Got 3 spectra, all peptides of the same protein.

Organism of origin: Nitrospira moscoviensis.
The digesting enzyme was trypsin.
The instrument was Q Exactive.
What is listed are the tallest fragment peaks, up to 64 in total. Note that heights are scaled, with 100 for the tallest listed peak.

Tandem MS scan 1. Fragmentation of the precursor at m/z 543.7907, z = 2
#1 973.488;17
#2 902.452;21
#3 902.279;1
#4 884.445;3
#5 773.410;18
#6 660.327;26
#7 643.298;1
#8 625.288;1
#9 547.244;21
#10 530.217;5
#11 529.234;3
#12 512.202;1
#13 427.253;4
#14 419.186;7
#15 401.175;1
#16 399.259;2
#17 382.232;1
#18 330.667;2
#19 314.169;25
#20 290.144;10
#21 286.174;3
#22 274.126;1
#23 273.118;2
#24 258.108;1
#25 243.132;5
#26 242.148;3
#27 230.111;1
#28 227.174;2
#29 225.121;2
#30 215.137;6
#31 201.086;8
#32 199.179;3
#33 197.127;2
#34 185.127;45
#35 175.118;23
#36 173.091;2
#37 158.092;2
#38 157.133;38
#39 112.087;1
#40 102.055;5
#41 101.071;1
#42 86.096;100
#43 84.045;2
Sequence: IAELIQEDR (confidence 99%)
Interpreted peaks:
ion	m/z
immonium L/I	86.096
b2	185.127
a2	157.133
y5	660.327
b3	314.169
y1	175.118
y7	902.452
y4	547.244
y6	773.410
y8	973.488
y2	290.144
int(AE)	201.086
y3	419.186
int(EL-CO)	215.137
int(EL)	243.132
y4-NH3	530.217
immonium E	102.055
b4	427.253
y7-H2O	884.445
int(LI-CO)	199.179
y4-H2O	529.234
int(IQ)	242.148
a3	286.174
y5^2	330.667
int(AE-CO)	173.091
a4	399.259
y2-NH3	273.118
y1-NH3	158.092
int(LI)	227.174
immonium E-H2O	84.045
int(EL-H2O)	225.121
immonium Q	101.071
immonium R-NH3	112.087
y4^2	274.126
y3-H2O	401.175
y5-NH3	643.298
int(QE)	258.108
int(QE-CO)	230.111

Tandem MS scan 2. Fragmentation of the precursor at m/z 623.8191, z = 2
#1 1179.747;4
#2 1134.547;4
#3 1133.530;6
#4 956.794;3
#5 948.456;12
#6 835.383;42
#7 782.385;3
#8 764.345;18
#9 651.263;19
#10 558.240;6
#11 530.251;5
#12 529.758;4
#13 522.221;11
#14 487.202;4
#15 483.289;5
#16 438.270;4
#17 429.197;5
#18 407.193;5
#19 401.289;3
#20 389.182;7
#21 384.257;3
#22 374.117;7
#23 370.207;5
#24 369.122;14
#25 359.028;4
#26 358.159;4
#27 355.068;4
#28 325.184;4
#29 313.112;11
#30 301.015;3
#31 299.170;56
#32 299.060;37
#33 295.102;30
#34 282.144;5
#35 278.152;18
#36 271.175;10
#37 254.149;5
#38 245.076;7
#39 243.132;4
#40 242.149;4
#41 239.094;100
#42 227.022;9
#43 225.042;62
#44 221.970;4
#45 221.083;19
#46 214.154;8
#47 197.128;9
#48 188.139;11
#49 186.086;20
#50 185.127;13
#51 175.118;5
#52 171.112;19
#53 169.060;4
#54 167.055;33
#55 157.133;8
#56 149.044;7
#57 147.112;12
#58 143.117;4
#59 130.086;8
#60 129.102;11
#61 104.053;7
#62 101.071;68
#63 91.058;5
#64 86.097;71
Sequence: LGQIAIEDEMK (confidence 99%)
Interpreted peaks:
ion	m/z
immonium L/I	86.097
immonium Q	101.071
b3	299.170
y7	835.383
y5	651.263
b2	171.112
y6	764.345
y2	278.152
y1	147.112
y4	522.221
y1-H2O	129.102
a3	271.175
y1-NH3	130.086
int(EDE)	374.117
y3-H2O	389.182
immonium M	104.053
b5	483.289
y9-NH3^2	530.251
y3	407.193
b3-NH3	282.144
int(AIED)	429.197
int(GQIA)	370.207
a2	143.117
int(IED)	358.159
y9-H2O^2	529.758
int(IEDE)	487.202

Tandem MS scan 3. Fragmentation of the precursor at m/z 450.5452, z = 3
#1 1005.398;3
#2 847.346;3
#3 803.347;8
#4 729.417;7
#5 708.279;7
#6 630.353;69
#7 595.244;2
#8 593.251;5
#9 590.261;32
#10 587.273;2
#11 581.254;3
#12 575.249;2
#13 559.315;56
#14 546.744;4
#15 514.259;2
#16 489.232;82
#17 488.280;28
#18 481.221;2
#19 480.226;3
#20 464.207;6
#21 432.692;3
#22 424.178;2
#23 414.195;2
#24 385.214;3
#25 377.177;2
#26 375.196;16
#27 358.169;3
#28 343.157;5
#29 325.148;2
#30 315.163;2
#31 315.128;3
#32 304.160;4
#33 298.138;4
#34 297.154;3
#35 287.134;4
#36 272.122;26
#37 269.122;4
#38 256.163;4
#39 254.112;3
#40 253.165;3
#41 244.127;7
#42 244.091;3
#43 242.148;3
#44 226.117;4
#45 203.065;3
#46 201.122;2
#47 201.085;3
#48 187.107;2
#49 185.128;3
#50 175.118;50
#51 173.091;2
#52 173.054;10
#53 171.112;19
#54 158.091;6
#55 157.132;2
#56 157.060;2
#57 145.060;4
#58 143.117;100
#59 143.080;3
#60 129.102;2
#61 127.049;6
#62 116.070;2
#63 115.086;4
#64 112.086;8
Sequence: GISDLRDESSDR (confidence 99%)
Interpreted peaks:
ion	m/z
a2	143.117
y8^2	489.232
y1	175.118
y10^2	590.261
b2	171.112
immonium R-NH3	112.086
y6	708.279
y1-NH3	158.091
y4	464.207
y5	593.251
y9^2	546.744
y7^2	432.692
int(DLR)	385.214
int(SD)	203.065
y7-NH3	847.346
y8-H2O^2	480.226
y10-H2O^2	581.254
y7-NH3^2	424.178
int(IS)	201.122
y3	377.177
int(LRDE)	514.259
Probably co-isolated: GDVAALAER (2+, m/z 451.24): b2 173.054, b3 272.122, y2 304.160, b4 343.157, y3 375.196, b5 414.195, y4 488.280, y5 559.315, y6 630.353, y7 729.417

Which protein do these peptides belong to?
DNA gyrase subunit A (gyrA, A0A0K2G694).

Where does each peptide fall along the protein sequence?
LGQIAIEDEMK (7-17), IAELIQEDR (276-284), GISDLRDESSDR (287-298).

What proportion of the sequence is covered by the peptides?
They account for 32 of the protein's 824 residues (4%).